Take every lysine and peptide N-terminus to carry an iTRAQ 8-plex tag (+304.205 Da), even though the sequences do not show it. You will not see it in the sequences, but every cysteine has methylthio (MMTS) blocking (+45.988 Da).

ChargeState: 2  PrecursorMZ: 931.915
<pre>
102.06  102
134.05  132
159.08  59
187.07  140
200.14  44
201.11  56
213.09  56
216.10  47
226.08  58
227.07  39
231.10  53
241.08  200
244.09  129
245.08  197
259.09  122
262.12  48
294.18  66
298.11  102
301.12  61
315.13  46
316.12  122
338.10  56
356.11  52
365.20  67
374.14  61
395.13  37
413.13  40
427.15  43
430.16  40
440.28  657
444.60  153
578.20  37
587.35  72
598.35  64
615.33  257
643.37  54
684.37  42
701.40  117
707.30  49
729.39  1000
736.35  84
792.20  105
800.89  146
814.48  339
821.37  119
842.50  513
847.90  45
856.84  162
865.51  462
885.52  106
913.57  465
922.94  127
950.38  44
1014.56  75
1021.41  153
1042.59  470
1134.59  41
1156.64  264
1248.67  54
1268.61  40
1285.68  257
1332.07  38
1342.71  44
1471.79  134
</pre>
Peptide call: YFNIAENEGEEED (very strong, 99%)
Formula: C73[13C]7H115N18[15N]O32
Neutral mass: 1861.815 Da
Stretches of unproven order: Y1-F2
Fragment matches: y(1) = 134.05; y(2)-H2O = 245.08; y(3)-H2O = 374.14; a(1) = 440.28; y(5) = 578.20; a(2) = 587.35; b(2)-NH3 = 598.35; b(2) = 615.33; a(3) = 701.40; y(6) = 707.30; b(3) = 729.39; a(4) = 814.48; y(7) = 821.37; b(4) = 842.50; a(5) = 885.52; b(5) = 913.57; p-H2O++ = 922.94; y(8) = 950.38; a(6) = 1014.56; y(9) = 1021.41; b(6) = 1042.59; y(10) = 1134.59; b(7) = 1156.64; y(11) = 1248.67; b(8)-NH3 = 1268.61; b(8) = 1285.68; b(9) = 1342.71; b(10) = 1471.79

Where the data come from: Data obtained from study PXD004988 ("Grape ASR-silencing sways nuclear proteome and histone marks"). The origin of the sample is Vitis vinifera. Enzyme used for proteolysis: trypsin. Data acquired on LTQ Orbitrap Velos. Fragment m/z values are accurate only to about 0.5.